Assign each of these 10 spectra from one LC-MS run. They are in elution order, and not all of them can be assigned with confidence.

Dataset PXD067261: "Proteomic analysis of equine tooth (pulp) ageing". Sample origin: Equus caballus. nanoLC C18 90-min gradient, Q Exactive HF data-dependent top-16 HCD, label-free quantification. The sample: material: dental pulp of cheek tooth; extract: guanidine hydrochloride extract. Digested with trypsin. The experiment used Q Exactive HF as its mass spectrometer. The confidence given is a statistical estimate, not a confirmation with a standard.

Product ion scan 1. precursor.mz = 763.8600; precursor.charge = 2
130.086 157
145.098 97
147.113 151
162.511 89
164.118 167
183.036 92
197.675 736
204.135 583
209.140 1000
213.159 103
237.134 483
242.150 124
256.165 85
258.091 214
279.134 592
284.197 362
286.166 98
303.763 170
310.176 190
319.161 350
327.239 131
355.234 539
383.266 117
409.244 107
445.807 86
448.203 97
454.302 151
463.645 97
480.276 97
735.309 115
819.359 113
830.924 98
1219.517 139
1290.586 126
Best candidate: HVGDLGNVTADEN(+0.98)GK
Reliability: highly likely
Close rivals: none found
Intensity explained: 39%
Backbone bonds with an ion: 6 of 14
Marked peaks:
209.140 → a2
204.135 → y2
237.134 → b2
319.161 → y3
130.086 → y1-NH3
147.113 → y1
1290.586 → y13
735.309 → y7
448.203 → y4

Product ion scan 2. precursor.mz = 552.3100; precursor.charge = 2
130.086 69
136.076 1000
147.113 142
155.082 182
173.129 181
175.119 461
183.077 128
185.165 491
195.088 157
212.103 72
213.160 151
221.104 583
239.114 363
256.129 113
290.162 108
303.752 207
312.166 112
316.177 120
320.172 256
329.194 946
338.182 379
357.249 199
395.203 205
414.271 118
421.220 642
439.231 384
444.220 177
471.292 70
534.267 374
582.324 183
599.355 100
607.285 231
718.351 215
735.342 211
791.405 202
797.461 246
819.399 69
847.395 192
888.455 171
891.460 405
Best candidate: LVYEQGGPLK
Reliability: almost certain
Close rivals: none found
Intensity explained: 28%
Backbone bonds with an ion: 6 of 9
Marked peaks:
136.076 → immonium Y
185.165 → a2
891.460 → y8
357.249 → y3
582.324 → y6-NH3
213.160 → b2
147.113 → y1
414.271 → y4
599.355 → y6
212.103 → int GGP
471.292 → y5
130.086 → y1-NH3

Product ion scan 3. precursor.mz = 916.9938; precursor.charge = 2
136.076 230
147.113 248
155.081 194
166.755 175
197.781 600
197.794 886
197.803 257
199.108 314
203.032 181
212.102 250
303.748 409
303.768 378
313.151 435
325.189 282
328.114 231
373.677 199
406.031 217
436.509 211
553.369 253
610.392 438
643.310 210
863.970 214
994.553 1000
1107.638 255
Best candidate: TPNIN(+0.98)GQIPTGEGPPLVK
Reliability: highly likely
Close rivals: none found
Intensity explained: 40%
Backbone bonds with an ion: 7 of 17
Marked peaks:
994.553 → y10
610.392 → y6
313.151 → b3
199.108 → b2
325.189 → int PNI
1107.638 → y11
553.369 → y5
147.113 → y1

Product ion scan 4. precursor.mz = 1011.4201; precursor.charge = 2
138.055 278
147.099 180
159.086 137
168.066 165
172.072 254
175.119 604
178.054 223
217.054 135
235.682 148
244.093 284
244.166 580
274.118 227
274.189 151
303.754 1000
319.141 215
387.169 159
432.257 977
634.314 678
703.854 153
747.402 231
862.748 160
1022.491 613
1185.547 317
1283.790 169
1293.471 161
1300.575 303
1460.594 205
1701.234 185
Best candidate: NGFDQC(+57.02)DYGW(+31.99)LSDASVR
Reliability: highly likely
Close rivals: none found
Intensity explained: 54%
Backbone bonds with an ion: 11 of 16
Marked peaks:
432.257 → y4
634.314 → y6
1022.491 → y9
175.119 → y1
1185.547 → y10
1300.575 → y11
244.093 → int DQ
172.072 → b2
747.402 → y7
319.141 → b3
1460.594 → y12
274.189 → y2

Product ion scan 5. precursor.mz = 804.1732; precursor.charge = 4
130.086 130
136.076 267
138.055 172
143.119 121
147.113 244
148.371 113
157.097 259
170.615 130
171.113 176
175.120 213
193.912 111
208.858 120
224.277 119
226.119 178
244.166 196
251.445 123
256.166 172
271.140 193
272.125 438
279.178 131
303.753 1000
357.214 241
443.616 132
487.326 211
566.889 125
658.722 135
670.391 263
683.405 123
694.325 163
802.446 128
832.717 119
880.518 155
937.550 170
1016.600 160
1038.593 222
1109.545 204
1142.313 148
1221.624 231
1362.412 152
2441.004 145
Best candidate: GVNIGGAGSYIYEKPSAEGPQVTGPIEVPVAR as its M+1 isotope
Reliability: about even
Close rivals: none found
Marked peaks:
136.076 → immonium Y
670.391 → y6
157.097 → b2
1038.593 → y10
175.120 → y1
271.140 → b3
937.550 → y9
880.518 → y8

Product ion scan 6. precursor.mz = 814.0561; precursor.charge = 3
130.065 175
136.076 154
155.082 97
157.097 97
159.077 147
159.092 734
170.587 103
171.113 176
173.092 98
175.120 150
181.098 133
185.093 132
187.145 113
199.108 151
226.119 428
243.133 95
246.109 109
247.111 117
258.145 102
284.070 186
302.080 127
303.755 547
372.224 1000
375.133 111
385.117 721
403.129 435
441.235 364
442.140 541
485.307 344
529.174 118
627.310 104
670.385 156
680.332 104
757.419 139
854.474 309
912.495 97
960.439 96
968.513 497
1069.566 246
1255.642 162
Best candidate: C(+39.99)SATGSPTPTLEWTGGPSGQLPQK
Reliability: about even
Close rivals: none found
Marked peaks:
372.224 → y3
159.092 → immonium W
385.117 → b4-H2O
442.140 → b5-H2O
968.513 → y10
403.129 → b4
226.119 → int PQ
441.235 → int PTLE
485.307 → y4
854.474 → y8
1069.566 → y11
284.070 → b3-H2O
171.113 → int PT-CO
1255.642 → y12
670.385 → y6
199.108 → int PT
159.077 → int SA
757.419 → y7
181.098 → int PT-H2O
185.093 → int SP
302.080 → b3
529.174 → b6-H2O
375.133 → a4
246.109 → int TGS
627.310 → int PTLEW
258.145 → y2-NH3
173.092 → int AT
157.097 → int SP-CO
155.082 → int GP
243.133 → int LE

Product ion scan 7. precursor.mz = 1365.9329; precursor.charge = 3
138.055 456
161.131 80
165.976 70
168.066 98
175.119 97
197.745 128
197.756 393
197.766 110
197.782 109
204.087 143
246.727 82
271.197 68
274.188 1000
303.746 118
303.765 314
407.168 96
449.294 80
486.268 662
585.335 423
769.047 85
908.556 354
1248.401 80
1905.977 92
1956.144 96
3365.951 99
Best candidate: AEGQSC(+57.02)ESNPNLGYPC(+57.02)NQVMLSC(+57.02)C(+57.02)EGEDPLIVPDVR as its M+1 isotope
Reliability: about even
Close rivals: none found
Marked peaks:
274.188 → y2
486.268 → y4
585.335 → y5
908.556 → y8
175.119 → y1

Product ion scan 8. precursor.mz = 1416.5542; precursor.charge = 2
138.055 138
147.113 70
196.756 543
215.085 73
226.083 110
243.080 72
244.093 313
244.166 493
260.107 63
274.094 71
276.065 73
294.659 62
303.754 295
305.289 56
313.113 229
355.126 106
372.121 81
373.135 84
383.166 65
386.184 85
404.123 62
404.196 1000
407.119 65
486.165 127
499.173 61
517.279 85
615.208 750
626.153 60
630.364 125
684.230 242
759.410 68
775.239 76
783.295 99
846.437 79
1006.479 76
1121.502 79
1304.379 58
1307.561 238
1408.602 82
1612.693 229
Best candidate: C(+39.99)VENEC(+57.02)VC(+57.02)DAGFTGEDC(+57.02)SELIC(+57.02)PK
Reliability: more likely than not
Close rivals: none found
Marked peaks:
404.196 → y3
615.208 → b5
244.166 → y2
244.093 → int EN
1307.561 → y11
1612.693 → y14
486.165 → b4
630.364 → y5
226.083 → int EN-H2O
355.126 → int ENE-H2O
517.279 → y4
386.184 → y3-H2O
373.135 → int ENE
1408.602 → y12
372.121 → b3
1121.502 → y9
846.437 → y7
775.239 → b6
1006.479 → y8
215.085 → a2
276.065 → int C(+57.02)D
243.080 → b2
147.113 → y1
759.410 → y6
260.107 → int C(+57.02)V
404.123 → int NEC(+57.02)

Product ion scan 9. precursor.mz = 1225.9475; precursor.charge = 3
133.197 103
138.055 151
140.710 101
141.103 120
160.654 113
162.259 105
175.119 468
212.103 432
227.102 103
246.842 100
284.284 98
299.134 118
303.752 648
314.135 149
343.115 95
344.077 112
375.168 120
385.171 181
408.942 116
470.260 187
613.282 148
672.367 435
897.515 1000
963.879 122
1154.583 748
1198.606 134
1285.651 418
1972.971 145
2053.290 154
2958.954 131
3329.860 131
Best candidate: APTDIDSPQNLVTNHVTENTAAVSWDPVQAVIDR as its M+2 isotope
Reliability: about even
Close rivals: APTDIDSPQNLVTNHVTEN(+0.98)TAAVSWDPVQAVIDR as its M+1 isotope - less likely
The 1 Da shift has two readings: isotope or deamidation.
Marked peaks, assuming the first:
897.515 → y8
175.119 → y1
1285.651 → y11
385.171 → b4
314.135 → int PTD
613.282 → b6
141.103 → a2

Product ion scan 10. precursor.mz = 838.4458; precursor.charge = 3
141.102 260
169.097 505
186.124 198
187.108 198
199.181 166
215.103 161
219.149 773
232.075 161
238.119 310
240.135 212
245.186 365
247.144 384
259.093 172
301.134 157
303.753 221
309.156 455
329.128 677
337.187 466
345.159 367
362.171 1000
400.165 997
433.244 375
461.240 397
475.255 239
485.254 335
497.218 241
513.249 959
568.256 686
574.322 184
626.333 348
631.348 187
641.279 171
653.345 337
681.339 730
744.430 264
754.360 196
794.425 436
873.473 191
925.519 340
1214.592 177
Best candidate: FVDVLGLEEETLGSVPAPAC(+57.02)ALLL
Reliability: highly likely
Close rivals: none found
Intensity explained: 64%
Backbone bonds with an ion: 9 of 23
Marked peaks:
362.171 → b3
400.165 → int APAC(+57.02)
513.249 → int PAC(+57.02)AL
219.149 → a2
568.256 → int PAPAC(+57.02)A
329.128 → int PAC(+57.02)
337.187 → int PAPA
461.240 → b4
247.144 → b2
433.244 → a4
345.159 → int C(+57.02)AL
245.186 → y2
626.333 → int PAC(+57.02)ALL
925.519 → y9
744.430 → b7
497.218 → int PAPAC(+57.02)
240.135 → int APA
873.473 → b8
631.348 → b6
574.322 → b5
1214.592 → b11-H2O